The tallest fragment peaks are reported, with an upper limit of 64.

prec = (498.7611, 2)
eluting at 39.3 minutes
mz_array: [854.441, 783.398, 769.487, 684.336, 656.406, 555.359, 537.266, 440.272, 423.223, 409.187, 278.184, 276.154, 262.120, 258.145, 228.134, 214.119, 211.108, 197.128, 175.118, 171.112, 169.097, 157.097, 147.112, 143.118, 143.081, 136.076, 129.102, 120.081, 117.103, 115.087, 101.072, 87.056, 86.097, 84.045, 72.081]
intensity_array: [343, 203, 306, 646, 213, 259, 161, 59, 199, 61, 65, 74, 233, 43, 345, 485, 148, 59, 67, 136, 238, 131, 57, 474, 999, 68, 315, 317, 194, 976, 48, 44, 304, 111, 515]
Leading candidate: AAAVFNFEK, probability 99%
Mods: none | Error: +0.0 ppm | Bonds covered: 7 of 8 | Stretches of unproven order: none
Annotated peaks: 72.08 [V immonium] | 84.05 [E-H2O immonium] | 87.06 [N immonium] | 115.09 [a2+] | 120.08 [F immonium] | 129.10 [y1-H2O+] | 143.08 [b2+] | 143.12 [AV-CO internal] | 147.11 [y1+] | 171.11 [AV internal] | 214.12 [b3+] | 258.15 [y2-H2O+] | 262.12 [FN internal] | 276.15 [y2+] | 409.19 [FNF internal] | 423.22 [y3+] | 537.27 [y4+] | 684.34 [y5+] | 783.40 [y6+] | 854.44 [y7+]

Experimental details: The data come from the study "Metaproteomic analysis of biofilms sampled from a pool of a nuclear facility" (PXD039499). Sample details: organism: biofilm bacterial community (Sphingomonas, Caulobacter, Acidovorax); material: biofilm scraped from pool wall; setting: storage pool for radioactive materials in a nuclear facility. Proteolysis was carried out with trypsin. Source instrument: Q Exactive HF.